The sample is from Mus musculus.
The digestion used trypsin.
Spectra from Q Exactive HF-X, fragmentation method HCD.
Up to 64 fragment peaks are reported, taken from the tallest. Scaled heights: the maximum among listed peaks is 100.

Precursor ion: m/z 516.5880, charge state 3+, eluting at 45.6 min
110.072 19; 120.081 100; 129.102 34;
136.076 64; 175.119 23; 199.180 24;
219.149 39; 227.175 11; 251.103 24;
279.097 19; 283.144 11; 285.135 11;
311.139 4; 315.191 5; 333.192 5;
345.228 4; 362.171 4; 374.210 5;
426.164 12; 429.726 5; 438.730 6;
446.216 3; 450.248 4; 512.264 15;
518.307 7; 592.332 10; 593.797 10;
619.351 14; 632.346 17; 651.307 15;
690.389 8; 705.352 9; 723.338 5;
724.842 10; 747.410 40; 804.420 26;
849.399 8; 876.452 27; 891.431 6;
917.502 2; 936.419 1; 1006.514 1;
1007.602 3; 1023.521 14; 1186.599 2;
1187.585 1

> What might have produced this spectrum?
VFDYFEGATSQRK, near certain, 99%

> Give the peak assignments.
518.307: y4 | 619.351: y5 | 690.389: y6 | 747.410: y7 | 374.210: y7++ | 876.452: y8 | 438.730: y8++ | 1023.521: y9 | 512.264: y9++ | 593.797: y10++ | 651.307: y11++ | 724.842: y12++ | 362.171: b3 | 129.102: y1-H2O | 429.726: y8-H2O++ | 219.149: a2 | 251.103: internal-DY-CO | 279.097: internal-DY | 283.144: internal-YF-CO | 311.139: internal-YF | 426.164: internal-FDY | 120.081: Imm-F | 136.076: Imm-Y

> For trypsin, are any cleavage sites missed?
Total missed: 1 (after R12).

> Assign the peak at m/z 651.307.
m/z 651.307 is identified as y11++, representing the last 11 residues (DYFEGATSQRK), charge 2+.

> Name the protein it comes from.
SR-related and CTD-associated factor 8 (Scaf8, Q6DID3), residues 1192 to 1204.